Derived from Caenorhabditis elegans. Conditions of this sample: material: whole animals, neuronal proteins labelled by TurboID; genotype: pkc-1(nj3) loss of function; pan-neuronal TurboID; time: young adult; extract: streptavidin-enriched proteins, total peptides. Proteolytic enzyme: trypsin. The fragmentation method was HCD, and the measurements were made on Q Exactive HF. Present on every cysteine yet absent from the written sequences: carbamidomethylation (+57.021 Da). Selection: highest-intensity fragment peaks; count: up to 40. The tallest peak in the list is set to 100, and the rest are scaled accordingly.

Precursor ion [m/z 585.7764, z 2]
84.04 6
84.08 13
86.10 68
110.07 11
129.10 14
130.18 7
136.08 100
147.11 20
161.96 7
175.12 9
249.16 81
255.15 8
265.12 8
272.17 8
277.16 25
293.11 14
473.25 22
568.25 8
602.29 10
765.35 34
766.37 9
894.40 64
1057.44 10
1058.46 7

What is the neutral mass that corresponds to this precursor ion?
With 1.00728 as the proton mass, (m/z − 1.00728) × 2 = 1169.538 Da.

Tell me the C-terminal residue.
The residue is arginine (R).

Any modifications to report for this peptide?
No modifications to list.

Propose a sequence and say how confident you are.
- LYEYESNPR | very strong, 99%

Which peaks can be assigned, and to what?
y1 at 175.12, y2 at 272.17, y4 at 473.25, y5 at 602.29, y6 at 765.35, y7 at 894.40, y8 at 1057.44, b2 at 277.16, y2-NH3 at 255.15, a2 at 249.16, internal YE-CO at 265.12, internal YE at 293.11, imm. E-H2O at 84.04, imm. L/I at 86.10, imm. Y at 136.08